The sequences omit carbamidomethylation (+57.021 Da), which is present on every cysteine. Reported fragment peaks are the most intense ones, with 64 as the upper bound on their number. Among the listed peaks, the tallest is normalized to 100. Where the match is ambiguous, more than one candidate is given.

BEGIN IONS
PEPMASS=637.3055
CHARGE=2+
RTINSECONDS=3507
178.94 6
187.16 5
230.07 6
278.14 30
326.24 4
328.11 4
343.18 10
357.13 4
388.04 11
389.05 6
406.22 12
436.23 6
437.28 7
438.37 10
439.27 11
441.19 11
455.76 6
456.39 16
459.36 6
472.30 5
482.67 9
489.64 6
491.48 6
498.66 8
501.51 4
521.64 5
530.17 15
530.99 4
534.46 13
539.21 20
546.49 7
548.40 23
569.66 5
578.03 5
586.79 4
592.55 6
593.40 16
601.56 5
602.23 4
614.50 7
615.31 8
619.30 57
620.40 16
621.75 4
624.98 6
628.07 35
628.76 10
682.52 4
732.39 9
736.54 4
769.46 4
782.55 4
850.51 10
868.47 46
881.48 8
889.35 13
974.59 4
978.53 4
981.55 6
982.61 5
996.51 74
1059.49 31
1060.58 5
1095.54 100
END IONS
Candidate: TIGLCHSVQVC [99%]
Mass error: +0.8 ppm | Explained intensity: 51% | Cleavages seen: 7 of 10 | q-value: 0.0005 | Protein match: Alpha-galactosidase (melA, O34645) | Protein's organism: Bacillus subtilis
Peak labels:
* 178.94 = y1
* 187.16 = a2
* 278.14 = y2
* 406.22 = y3
* 530.17 = y9++
* 548.40 = b10++
* 586.79 = y10++
* 628.07 = precursor-H2O++
* 769.46 = b7
* 850.51 = b8-H2O
* 868.47 = b8
* 889.35 = y7
* 978.53 = b9-H2O
* 996.51 = b9
* 1059.49 = y9
* 1060.58 = y9 13C
* 1095.54 = b10

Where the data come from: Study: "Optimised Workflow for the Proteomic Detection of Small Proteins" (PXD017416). The specimen is from Bacillus subtilis subsp. subtilis str. 168. The sample: strain: 168 trp+; material: cells; extract: trypsin digest; method: LTQ Orbitrap Elite, CID. The proteins underwent trypsin digestion. The method of fragmentation was CID. The fragment scans are low resolution (about ±0.5 m/z).